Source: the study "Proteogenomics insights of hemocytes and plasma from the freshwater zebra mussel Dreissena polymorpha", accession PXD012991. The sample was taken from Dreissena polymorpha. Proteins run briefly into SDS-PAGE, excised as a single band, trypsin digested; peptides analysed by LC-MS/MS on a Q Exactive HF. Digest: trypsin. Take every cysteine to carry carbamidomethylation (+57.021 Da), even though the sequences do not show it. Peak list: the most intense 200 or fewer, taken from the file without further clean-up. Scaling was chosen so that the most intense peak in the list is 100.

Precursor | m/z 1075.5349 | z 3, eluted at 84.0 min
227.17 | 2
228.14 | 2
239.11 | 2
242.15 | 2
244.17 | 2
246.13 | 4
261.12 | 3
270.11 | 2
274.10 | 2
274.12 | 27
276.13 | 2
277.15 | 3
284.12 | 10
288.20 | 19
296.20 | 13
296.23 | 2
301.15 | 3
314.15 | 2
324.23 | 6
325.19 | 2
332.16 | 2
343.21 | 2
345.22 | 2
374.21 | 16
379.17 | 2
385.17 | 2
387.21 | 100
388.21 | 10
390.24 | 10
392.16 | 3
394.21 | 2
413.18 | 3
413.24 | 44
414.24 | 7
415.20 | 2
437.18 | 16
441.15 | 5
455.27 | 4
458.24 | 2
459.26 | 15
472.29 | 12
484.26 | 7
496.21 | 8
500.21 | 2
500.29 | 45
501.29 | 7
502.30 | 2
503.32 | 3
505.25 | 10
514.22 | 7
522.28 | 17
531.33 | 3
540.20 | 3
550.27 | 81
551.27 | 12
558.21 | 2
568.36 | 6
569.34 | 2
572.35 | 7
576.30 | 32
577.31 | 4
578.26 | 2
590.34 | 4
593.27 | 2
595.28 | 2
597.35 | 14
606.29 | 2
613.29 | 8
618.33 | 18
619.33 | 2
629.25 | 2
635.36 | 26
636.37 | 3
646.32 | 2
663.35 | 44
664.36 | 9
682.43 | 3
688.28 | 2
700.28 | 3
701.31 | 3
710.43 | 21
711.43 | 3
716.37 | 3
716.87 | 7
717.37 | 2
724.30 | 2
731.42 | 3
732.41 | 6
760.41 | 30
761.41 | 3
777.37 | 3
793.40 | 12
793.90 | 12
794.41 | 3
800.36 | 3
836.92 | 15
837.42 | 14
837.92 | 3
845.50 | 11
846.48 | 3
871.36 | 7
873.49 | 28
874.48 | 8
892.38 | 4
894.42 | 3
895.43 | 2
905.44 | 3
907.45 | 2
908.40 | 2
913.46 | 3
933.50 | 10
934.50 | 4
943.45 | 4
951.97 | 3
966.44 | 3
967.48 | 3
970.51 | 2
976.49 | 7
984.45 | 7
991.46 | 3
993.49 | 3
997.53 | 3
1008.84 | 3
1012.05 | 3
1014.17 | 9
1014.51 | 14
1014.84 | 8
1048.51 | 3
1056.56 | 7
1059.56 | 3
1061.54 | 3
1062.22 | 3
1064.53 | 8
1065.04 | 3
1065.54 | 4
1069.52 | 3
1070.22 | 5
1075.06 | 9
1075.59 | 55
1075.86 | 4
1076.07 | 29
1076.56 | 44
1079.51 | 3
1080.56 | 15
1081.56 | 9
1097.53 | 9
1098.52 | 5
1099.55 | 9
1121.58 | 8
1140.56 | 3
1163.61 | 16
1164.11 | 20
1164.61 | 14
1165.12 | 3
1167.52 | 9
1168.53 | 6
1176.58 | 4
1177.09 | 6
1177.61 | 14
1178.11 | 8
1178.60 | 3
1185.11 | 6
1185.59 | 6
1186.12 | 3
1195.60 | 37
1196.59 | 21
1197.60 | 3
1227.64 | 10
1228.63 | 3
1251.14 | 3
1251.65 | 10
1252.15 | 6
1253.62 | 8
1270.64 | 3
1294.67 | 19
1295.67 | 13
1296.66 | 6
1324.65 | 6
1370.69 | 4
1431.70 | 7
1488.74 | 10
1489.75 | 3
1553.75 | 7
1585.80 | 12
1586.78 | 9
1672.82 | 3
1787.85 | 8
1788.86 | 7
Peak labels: 288.20 y2; 531.33 y5; 846.48 y8; 933.50 y9; 1080.56 y10; 1195.60 y11; 1294.67 y12; 1431.70 y13; 716.37 y13 2+; 1488.74 y14; 1585.80 y15; 793.40 y15 2+; 1672.82 y16; 836.92 y16 2+; 1787.85 y17; 894.42 y17 2+; 1064.53 y20 2+; 1177.61 y22 2+; 1251.14 y23 2+; 1014.17 y28 3+; 724.30 b7; 871.36 b8; 984.45 b9; 1097.53 b10; 606.29 b11 2+; 1324.65 b12; 966.44 b9-H2O; 1079.51 b10-H2O; 1296.66 a12; 1069.52 precursor-H2O 3+; 270.11 internal PDG; 793.90 y15 2+ isotope; 794.41 y15 2+ 2nd isotope; 837.42 y16 2+ isotope; 837.92 y16 2+ 2nd isotope; 934.50 y9 isotope; 1014.51 y28 3+ isotope; 1014.84 y28 3+ 2nd isotope; 1065.04 y20 2+ isotope; 1065.54 y20 2+ 2nd isotope; 1081.56 y10 isotope; 1178.11 y22 2+ isotope; 1196.59 y11 isotope; 1197.60 y11 2nd isotope; 1295.67 y12 isotope; 1489.75 y14 isotope; 1788.86 y17 isotope
Candidates:
1. SPDGETHFLINLIDSPGHVDFSSEVTAALR: 0.99
Modifications: none
Molecular formula: C142H218N38O48
Monoisotopic mass: 3223.5786 Da
Error: +1.3 ppm
Cleavages seen: 19 of 29
Organism: Dreissena polymorpha
Neutral mass: 3223.583 Da
Stretches of unproven order: S1-P2, D3-H7, S23-V25, T26-A28, L29-R30